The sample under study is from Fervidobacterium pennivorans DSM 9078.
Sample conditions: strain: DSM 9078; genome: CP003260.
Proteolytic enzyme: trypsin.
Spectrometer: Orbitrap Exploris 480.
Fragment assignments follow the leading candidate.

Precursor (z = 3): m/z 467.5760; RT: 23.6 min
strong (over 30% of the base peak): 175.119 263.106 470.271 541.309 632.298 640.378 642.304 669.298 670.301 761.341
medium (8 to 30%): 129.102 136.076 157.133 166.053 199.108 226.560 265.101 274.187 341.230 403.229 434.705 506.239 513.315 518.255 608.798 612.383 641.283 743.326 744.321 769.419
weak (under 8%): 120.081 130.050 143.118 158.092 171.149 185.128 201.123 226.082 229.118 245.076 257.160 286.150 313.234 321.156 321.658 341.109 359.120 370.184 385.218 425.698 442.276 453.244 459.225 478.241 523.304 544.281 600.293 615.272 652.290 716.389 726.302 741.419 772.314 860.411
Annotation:
175.119	y1
274.187	y2
403.229	y3
518.255	y4
632.298	y5
761.341	y6
860.411	y7
341.230	b3
470.271	b4
541.309	b5
640.378	b6
769.419	b7
158.092	y1-NH3
257.160	y2-NH3
385.218	y3-H2O
615.272	y5-NH3
743.326	y6-H2O
744.321	y6-NH3
453.244	b4-NH3
313.234	a3
442.276	a4
513.315	a5
612.383	a6
157.133	internal AI-CO
185.128	internal AI
201.123	internal VE-CO
229.118	internal VE
245.076	internal DE
341.109	internal END-H2O
359.120	internal END
Peptide call: RAIEAVENDEVR (99%)
Modifications: none
Formula: C57H97N19O22
Error: +0.4 ppm
Bonds covered: 9 of 11
Order taken from the database: R1-I3